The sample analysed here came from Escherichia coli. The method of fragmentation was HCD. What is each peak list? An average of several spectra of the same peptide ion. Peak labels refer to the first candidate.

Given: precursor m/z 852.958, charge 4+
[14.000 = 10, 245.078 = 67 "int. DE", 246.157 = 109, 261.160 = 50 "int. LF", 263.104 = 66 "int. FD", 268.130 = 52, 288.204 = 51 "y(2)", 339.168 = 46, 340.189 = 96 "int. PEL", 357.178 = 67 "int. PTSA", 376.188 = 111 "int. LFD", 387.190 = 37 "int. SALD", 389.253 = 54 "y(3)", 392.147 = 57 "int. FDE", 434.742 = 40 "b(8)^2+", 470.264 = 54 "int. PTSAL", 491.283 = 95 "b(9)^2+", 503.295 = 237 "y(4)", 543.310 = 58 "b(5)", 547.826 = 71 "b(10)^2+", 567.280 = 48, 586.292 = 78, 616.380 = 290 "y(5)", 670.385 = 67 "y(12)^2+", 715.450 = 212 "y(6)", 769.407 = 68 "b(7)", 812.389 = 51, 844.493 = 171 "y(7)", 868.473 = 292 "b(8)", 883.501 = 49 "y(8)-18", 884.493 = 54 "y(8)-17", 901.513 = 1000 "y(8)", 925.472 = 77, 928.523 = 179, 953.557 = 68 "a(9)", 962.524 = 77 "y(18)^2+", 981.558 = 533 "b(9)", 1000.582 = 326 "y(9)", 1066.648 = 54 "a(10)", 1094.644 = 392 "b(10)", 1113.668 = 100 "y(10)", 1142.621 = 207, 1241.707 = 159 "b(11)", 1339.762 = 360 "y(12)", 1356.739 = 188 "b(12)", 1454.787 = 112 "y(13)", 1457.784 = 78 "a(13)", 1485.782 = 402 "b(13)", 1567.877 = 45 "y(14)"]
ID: ALAMRPEVILFDEPTSALDPELVGEVLNTIR [secure]
Chemical formula: C152H250N38O48S; Calculated monoisotopic mass: 3407.8010 Da; Matched intensity: 88%; Source protein: L-cystine transport system ATP-binding protein TcyN (tcyN, P37774); Species: Escherichia coli; Order not fixed by the main ion series: A1-R5, P6-E7, P14-A17, P20-E21, I30-R31